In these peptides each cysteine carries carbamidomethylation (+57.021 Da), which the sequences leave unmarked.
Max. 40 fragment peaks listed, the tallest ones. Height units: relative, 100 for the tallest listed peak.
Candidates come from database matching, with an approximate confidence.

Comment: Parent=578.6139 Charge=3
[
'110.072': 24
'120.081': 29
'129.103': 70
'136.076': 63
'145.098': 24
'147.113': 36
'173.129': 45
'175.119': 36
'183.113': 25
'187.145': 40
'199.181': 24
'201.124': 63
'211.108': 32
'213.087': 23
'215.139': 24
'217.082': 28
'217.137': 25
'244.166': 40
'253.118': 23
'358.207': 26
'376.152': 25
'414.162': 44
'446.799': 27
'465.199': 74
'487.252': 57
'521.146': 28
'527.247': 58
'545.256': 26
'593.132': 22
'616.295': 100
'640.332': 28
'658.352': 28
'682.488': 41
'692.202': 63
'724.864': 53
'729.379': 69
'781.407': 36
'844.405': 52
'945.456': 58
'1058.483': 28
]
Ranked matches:
1. LSESGAIMTDLEENPK | high, 99%
Calculated mass: 1732.8189 Da
Matched intensity: 50%
Taxon: Homo sapiens
Observed mass: 1732.820 Da
Stretches of unproven order: L1-S2, E3-A6, I7-M8
Identified fragments: 129.103 y(1)-H2O, 147.113 y(1), 173.129 a(2), 183.113 b(2)-H2O, 201.124 b(2), 217.082 int SE, 244.166 y(2), 358.207 y(3), 487.252 y(4), 527.247 b(6)-H2O, 545.256 b(6), 616.295 y(5), 640.332 b(7)-H2O, 729.379 y(6), 844.405 y(7), 945.456 y(8), 1058.483 y(9)-H2O

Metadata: Species of origin: Homo sapiens. Proteins were subjected to digestion with trypsin. The method of fragmentation was HCD.